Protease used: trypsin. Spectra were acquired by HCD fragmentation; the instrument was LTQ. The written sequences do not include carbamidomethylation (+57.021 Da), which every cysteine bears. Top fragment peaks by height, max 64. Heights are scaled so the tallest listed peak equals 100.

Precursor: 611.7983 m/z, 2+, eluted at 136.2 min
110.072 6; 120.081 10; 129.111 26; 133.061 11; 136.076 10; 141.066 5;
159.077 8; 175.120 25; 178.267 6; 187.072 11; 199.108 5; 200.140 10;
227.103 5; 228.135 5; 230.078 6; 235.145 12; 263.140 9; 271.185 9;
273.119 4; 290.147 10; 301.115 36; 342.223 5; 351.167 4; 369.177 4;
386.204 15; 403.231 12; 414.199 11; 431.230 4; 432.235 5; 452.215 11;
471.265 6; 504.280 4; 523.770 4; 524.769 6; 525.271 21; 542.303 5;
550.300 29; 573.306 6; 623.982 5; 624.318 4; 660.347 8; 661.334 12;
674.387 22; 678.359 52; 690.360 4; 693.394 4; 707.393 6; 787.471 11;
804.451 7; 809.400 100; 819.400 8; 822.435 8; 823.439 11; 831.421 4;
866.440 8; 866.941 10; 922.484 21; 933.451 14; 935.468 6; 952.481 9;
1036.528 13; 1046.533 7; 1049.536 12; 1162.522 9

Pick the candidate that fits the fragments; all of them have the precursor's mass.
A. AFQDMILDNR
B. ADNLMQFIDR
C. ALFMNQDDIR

Answer: B
Count of matched b and y ions: 2 for A, 12 for B and 2 for C.

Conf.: 99%
Annotated peaks: 809.40 (y6); 678.36 (y5); 301.12 (b3); 550.30 (y4); 175.12 (y1); 922.48 (y7); 386.20 (y3-NH3); 933.45 (b8); 1036.53 (y8); 661.33 (y5-NH3); 403.23 (y3); 414.20 (b4); 187.07 (b2); 200.14 (int. NL-CO); 290.15 (y2); 120.08 (imm. F); 660.35 (y5-H2O); 159.08 (a2); 230.08 (int. DN); 228.14 (int. NL); 273.12 (a3)